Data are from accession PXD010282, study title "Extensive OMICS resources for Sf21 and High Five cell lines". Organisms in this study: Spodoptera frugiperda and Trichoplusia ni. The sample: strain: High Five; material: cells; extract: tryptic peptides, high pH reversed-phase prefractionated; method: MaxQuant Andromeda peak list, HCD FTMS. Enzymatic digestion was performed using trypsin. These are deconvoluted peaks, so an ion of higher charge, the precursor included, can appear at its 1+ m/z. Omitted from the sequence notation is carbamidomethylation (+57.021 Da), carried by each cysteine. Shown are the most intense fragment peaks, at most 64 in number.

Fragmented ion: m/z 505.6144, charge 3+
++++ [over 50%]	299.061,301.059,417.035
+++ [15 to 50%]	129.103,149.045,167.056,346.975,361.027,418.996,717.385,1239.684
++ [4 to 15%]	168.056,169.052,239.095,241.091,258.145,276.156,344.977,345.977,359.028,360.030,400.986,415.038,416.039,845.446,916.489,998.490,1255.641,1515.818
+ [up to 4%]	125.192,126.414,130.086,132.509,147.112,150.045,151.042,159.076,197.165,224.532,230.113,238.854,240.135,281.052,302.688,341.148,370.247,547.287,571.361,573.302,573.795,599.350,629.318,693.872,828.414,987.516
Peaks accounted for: y1 +K 147.11; y2 +E 276.16; y4 +RD 547.29; y6 +AV 717.39; y7 +Q 845.45; y8 +A 916.49; y9 +A 987.52; y11++ +SA 573.30; y13++ +LQ 693.87; b3 +KLQ 370.25; b6 +SAA 599.35; b12 1239.68; y1-H2O 129.10; y1-NH3 130.09; y2-H2O 258.15; y5-NH3 629.32; y7-NH3 828.41; y12-H2O 1255.64; a6 571.36
Putative IDs:
1. KLQSAAAQAVRDEK [99%]
Mods: none | Precursor mass error: +0.1 ppm | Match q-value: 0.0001 | From protein: E3 SUMO-protein ligase RanBP2-like (LOC113492734, A0A7E5VD10) | Location: 2692-2705 | Neutral mass: 1513.821 Da | Order not fixed by the main ion series: L2-Q3, S4-A5, A9-V10, R11-D12